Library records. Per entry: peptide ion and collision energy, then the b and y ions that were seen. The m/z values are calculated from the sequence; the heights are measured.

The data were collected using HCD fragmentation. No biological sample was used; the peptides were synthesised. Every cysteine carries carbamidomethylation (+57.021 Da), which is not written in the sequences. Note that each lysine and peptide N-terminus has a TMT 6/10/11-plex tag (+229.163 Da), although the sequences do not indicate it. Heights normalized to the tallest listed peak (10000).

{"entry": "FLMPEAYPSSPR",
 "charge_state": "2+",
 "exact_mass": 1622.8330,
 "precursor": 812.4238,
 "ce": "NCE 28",
 "peakList": [[175.119, 500, "y1"], [272.172, 1100, "y2"], [359.204, 400, "y3"], [377.239, 6299, "b1"], [490.323, 7700, "b2"], [502.246, 200, "y9^2"], [543.289, 1801, "y5"], [621.363, 10000, "b3"], [706.352, 800, "y6"], [777.389, 2900, "y7"], [847.459, 2200, "b5"], [906.432, 400, "y8"], [918.496, 1500, "b6"], [1003.484, 7598, "y9"], [1081.559, 1899, "b7"], [1134.525, 2500, "y10"], [1247.609, 2200, "y11"], [1352.676, 400, "b10"]]}

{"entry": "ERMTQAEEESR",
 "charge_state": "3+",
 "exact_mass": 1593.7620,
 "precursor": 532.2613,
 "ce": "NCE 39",
 "peakList": [[175.119, 3799, "y1"], [258.161, 2000, "b2^2"], [262.151, 10000, "y2"], [359.213, 800, "b1"], [374.205, 300, "b4^2"], [391.194, 1700, "y3"], [438.234, 1000, "b5^2"], [473.753, 800, "b6^2"], [520.236, 2700, "y4"], [538.274, 3401, "b7^2"], [602.795, 4700, "b8^2"], [618.786, 800, "y10^2"], [649.279, 2100, "y5"], [667.316, 4700, "b9^2"], [710.832, 1200, "b10^2"], [720.316, 8301, "y6"], [848.374, 800, "y7"], [949.422, 400, "y8"]]}

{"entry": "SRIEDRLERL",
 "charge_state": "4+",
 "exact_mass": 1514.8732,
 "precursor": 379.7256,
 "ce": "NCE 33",
 "peakList": [[132.102, 606, "y1"], [237.155, 3635, "b2^2"], [288.203, 1818, "y2"], [293.697, 909, "b3^2"], [317.202, 1515, "b1"], [329.524, 3333, "b6^3"], [343.719, 5757, "y5^2"], [358.219, 5757, "b4^2"], [367.219, 909, "b7^3"], [401.233, 7271, "y6^2"], [410.233, 2727, "b8^3"], [415.732, 9697, "b5^2"], [417.246, 6968, "y3"], [462.267, 909, "b9^3"], [465.754, 10000, "y7^2"], [522.296, 3635, "y8^2"], [530.330, 3333, "y4"], [614.846, 606, "b8^2"]]}

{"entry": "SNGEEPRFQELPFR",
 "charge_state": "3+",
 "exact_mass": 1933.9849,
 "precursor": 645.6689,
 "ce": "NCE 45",
 "peakList": [[175.119, 10000, "y1"], [210.124, 100, "y3^2"], [317.202, 1899, "b1"], [322.187, 600, "y2"], [419.240, 3999, "y3"], [431.245, 1700, "b2"], [488.267, 3601, "b3"], [500.256, 1100, "b7^2"], [532.324, 3899, "y4"], [546.801, 200, "y8^2"], [573.791, 300, "b8^2"], [595.327, 3401, "y9^2"], [617.309, 7202, "b4"], [637.820, 1300, "b9^2"], [659.849, 200, "y10^2"], [661.367, 1600, "y5"], [702.341, 3101, "b10^2"], [724.370, 100, "y11^2"], [746.352, 5098, "b5"], [752.881, 200, "y12^2"], [758.883, 300, "b11^2"], [789.425, 1700, "y6"], [843.405, 200, "b6"], [880.944, 200, "b13^2"], [936.494, 3301, "y7"]]}

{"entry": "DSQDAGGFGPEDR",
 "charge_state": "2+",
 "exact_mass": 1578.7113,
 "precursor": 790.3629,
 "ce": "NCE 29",
 "peakList": [[175.119, 4800, "y1"], [290.146, 2600, "y2"], [345.197, 3000, "b1"], [432.229, 700, "b2"], [516.241, 400, "y4"], [560.288, 600, "b3"], [573.263, 700, "y5"], [675.315, 10000, "b4"], [720.331, 300, "y6"], [746.352, 1100, "b5"], [777.353, 500, "y7"], [803.373, 900, "b6"], [834.374, 800, "y8"], [860.395, 1100, "b7"], [905.411, 8398, "y9"], [1007.463, 2100, "b8"], [1020.438, 700, "y10"], [1064.485, 1400, "b9"], [1148.497, 100, "y11"], [1235.529, 2300, "y12"], [1290.580, 1801, "b11"], [1405.607, 3701, "b12"]]}

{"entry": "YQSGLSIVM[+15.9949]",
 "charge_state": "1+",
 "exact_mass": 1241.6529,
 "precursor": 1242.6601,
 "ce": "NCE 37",
 "peakList": [[166.053, 400, "y1"], [265.122, 500, "y2"], [393.234, 4399, "b1"], [521.292, 5000, "b2"], [578.322, 100, "y5"], [608.324, 2900, "b3"], [635.343, 200, "y6"], [665.346, 6699, "b4"], [778.430, 6699, "b5"], [865.462, 10000, "b6"], [978.546, 2900, "b7"], [1077.614, 1000, "b8"]]}

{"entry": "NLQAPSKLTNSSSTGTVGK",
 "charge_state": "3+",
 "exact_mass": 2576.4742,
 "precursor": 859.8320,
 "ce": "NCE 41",
 "peakList": [[344.213, 8901, "b1"], [376.276, 3201, "y1"], [433.297, 6299, "y2"], [457.297, 4700, "b2"], [532.366, 2100, "y3"], [585.356, 10000, "b3"], [599.371, 2400, "b7^2"], [633.413, 1200, "y4"], [655.913, 1200, "b8^2"], [656.393, 4500, "b4"], [690.435, 2200, "y5"], [706.437, 500, "b9^2"], [763.459, 1000, "b10^2"], [791.482, 1300, "y6"], [806.975, 500, "b11^2"], [840.478, 500, "b6"], [850.491, 1000, "b12^2"], [878.514, 1500, "y7"], [944.531, 500, "b14^2"], [961.552, 1899, "y15^2"], [965.547, 1200, "y8"], [997.070, 1100, "y16^2"], [1052.578, 1100, "y9"], [1166.621, 900, "y10"]]}